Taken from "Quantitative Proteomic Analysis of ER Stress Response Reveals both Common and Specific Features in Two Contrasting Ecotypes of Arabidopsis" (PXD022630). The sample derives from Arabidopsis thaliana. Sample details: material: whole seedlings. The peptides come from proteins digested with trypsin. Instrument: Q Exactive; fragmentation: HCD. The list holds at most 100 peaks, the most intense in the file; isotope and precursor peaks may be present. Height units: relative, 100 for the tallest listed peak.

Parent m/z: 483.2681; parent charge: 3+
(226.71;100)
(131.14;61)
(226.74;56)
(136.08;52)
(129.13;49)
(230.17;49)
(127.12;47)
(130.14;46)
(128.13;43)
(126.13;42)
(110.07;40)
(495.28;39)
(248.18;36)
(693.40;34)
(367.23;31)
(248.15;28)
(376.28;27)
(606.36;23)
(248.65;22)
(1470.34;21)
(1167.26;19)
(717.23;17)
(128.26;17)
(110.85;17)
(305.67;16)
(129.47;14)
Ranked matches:
* (tmt)-HQYPSTEK(tmt) 99%
Modifications: a TMT 6/10/11-plex tag on the N-terminus and a TMT 6/10/11-plex tag on K8
Formula: C59[13C]8H104N14[15N]2O19
Error: -3.3 ppm
Explained intensity: 65%
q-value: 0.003
Precursor neutral mass: 1446.782 Da
Residues the ladder does not order: Y3-P4, T6-E7
Peaks accounted for:
m/z 110.07: immonium H
m/z 126.13: reporter ion
m/z 127.12: reporter ion
m/z 128.13: reporter ion
m/z 129.13: reporter ion
m/z 130.14: reporter ion
m/z 131.14: reporter ion
m/z 136.08: immonium Y
m/z 230.17: whole tag
m/z 248.15: b2^2+
m/z 367.23: b1
m/z 376.28: y1
m/z 495.28: b2
m/z 606.36: y3
m/z 693.40: y4